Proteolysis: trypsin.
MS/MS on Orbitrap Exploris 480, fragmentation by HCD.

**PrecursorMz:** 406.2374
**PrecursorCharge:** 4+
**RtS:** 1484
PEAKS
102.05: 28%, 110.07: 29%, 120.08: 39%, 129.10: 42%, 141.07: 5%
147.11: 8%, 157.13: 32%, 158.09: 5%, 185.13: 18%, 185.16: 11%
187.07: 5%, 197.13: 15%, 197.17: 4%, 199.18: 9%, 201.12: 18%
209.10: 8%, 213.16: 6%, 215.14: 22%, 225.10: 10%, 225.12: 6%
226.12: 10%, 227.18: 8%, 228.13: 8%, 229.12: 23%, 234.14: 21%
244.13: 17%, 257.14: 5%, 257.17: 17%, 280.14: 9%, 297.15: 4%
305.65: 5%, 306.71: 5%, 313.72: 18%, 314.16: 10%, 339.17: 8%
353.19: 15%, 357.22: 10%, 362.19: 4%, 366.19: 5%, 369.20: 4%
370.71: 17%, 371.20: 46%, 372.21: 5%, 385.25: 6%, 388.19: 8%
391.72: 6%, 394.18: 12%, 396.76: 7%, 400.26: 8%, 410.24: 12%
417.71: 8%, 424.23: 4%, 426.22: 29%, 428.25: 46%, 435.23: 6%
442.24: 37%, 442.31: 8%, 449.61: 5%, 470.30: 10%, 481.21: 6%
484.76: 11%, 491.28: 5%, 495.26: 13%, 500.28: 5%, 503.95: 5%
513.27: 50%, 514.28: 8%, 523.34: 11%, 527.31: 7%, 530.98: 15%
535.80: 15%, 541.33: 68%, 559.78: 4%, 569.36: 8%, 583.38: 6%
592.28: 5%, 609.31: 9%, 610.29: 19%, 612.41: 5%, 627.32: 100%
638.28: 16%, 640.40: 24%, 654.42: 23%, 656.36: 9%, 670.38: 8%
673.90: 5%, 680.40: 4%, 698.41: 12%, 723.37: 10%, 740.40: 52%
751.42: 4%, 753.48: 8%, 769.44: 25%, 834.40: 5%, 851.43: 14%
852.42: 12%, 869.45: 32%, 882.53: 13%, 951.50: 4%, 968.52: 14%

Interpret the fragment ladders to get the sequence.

At charge 4+, a precursor m/z of 406.2374 gives a neutral mass of 1620.920 Da.

y series, read from the C-terminus, starting from water plus a proton (19.018):
y1 147.11: +128.09 = K
y2 234.14: +87.03 = S
y3 371.20: +137.06 = H
y4 442.24: +71.04 = A
y6 627.32: +185.08 = a gap that may be A + N, or G + Q (this step gives no order)
y7 740.40: +113.08 = L/I
y8 869.45: +129.05 = E
y9 968.52: +99.07 = V
Last y ion to MH+: 653.41 = a gap that this step does not resolve

The b ladder begins at 1.007 (a proton) and is read from the N-terminus:
b2 185.13: +184.12 = a gap that may be A + L/I (this step gives no order)
b4 428.25: +243.12 = a gap that may be D + K, or G + W, or R + S (this step gives no order)
b5 541.33: +113.08 = L/I
b6 654.42: +113.09 = L/I
b7 753.48: +99.06 = V
b8 882.53: +129.05 = E

Partial sequence: <gap 184.12><gap 243.12>LLVEL<gap 185.08>AHSK. L stands for leucine or isoleucine, which have the same mass.

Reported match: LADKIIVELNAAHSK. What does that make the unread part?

184.12: LA, 184.121 by calculation
243.12: DK, 243.122 by calculation
185.08: NA, 185.080 by calculation
Whole peptide: calculated 1620.920 Da, measured 1620.920.

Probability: 99%
Ions assigned: 147.11 = y1; 234.14 = y2; 371.20 = y3; 442.24 = y4; 257.14 = y5++; 627.32 = y6; 314.16 = y6++; 740.40 = y7; 370.71 = y7++; 869.45 = y8; 435.23 = y8++; 968.52 = y9; 484.76 = y9++; 185.13 = b2; 428.25 = b4; 541.33 = b5; 654.42 = b6; 753.48 = b7; 882.53 = b8; 129.10 = y1-H2O; 353.19 = y3-H2O; 424.23 = y4-H2O; 495.26 = y5-H2O; 609.31 = y6-H2O; 610.29 = y6-NH3; 305.65 = y6-NH3++; 723.37 = y7-NH3; 362.19 = y7-NH3++; 851.43 = y8-H2O; 852.42 = y8-NH3; 426.22 = y8-H2O++; 951.50 = y9-NH3; 410.24 = b4-H2O; 157.13 = a2; 400.26 = a4; 185.16 = int IV-CO; 187.07 = int AD; 199.18 = int II-CO; 201.12 = int VE-CO; 209.10 = int AH; 213.16 = int IV; 225.10 = int HS; 227.18 = int II; 228.13 = int LN; 229.12 = int VE; 244.13 = int DK; 280.14 = int AAH; 357.22 = int DKI; 394.18 = int NAAH; 470.30 = int DKII; 102.05 = E immonium; 110.07 = H immonium